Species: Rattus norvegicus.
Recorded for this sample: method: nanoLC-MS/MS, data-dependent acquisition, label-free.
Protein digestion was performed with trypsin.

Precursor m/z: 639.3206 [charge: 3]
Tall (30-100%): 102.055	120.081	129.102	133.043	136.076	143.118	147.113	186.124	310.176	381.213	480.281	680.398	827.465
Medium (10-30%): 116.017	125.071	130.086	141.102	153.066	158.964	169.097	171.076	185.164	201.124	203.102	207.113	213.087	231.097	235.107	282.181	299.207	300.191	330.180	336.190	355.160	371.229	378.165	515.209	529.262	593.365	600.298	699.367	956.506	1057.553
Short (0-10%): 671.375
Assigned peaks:
147.113: y1+
310.176: y2+
381.213: y3+
480.281: y4+
593.365: y5+
680.398: y6+
827.465: y7+
956.506: y8+
1057.553: y9+
300.191: b2+
600.298: b5+
699.367: b6+
129.102: y1-H2O+
130.086: y1-NH3+
282.181: b2-H2O+
671.375: a6+
201.124: int. SL
203.102: int. TE-CO
207.113: int. FS-CO
213.087: int. TE-H2O
231.097: int. TE
235.107: int. FS
371.229: int. SLVA
378.165: int. TEF
102.055: imm. E
120.081: imm. F
133.043: imm. C(cam)
136.076: imm. Y
Top hit: IK(cm)ENGVC(cam)TEFSLVAYK (0.70)
Measured neutral mass: 1914.940 Da